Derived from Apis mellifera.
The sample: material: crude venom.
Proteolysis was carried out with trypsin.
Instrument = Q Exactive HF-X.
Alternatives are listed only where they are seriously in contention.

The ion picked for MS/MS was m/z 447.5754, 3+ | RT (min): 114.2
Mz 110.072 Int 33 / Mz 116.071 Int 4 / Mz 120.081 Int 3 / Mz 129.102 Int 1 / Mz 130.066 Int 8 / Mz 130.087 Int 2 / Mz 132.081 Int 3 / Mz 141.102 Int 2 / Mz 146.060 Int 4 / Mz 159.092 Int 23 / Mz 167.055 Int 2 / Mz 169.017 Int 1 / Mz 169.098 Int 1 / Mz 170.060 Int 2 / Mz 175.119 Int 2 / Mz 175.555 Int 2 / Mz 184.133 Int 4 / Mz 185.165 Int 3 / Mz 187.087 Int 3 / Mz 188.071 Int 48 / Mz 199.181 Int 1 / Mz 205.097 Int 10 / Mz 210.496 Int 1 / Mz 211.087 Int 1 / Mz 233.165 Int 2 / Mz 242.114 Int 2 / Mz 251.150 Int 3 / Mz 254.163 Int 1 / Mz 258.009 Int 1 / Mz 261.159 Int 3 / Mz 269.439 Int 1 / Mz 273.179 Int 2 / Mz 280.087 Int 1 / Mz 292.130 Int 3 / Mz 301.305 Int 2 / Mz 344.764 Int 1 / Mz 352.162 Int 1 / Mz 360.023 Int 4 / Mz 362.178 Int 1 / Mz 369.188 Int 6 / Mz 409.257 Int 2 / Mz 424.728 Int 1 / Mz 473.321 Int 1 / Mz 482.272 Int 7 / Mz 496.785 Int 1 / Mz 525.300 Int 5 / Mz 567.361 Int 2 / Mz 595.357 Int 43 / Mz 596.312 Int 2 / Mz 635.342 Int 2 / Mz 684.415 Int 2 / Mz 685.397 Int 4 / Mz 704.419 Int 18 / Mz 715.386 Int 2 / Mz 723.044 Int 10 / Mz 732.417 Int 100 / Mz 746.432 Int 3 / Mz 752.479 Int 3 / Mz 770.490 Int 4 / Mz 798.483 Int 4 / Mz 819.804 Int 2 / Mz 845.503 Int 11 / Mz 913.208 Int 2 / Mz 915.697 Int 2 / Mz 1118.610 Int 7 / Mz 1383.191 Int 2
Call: RPDLLHLFGSW (0.99)
Calculated mass: 1339.7037 Da
Explained intensity: 65%
Bonds covered: 9 of 10
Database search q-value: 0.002
Protein match: Transferrin (Tsf1, Q86PH6)
Residues: 664-674
Species: Apis mellifera
Peptide ends: one end was not made by the enzyme
Stretches of unproven order: R1-P2
Annotated peaks: b6 at 732.417, b5 at 595.357, imm(H) at 110.072, imm(W) at 159.092, a6 at 704.419, b7 at 845.503, y1 at 205.097, b4 at 482.272, b10-H2O at 1118.610, b3 at 369.188, b9 2+ at 525.300, imm(F) at 120.081, y1-H2O at 187.087, int. LH at 251.150, int. LF at 261.159, y2 at 292.130, a5 at 567.361, int. LF-CO at 233.165, b6-NH3 at 715.386, b2 at 254.163, b8 2+ at 496.785, b3-NH3 at 352.162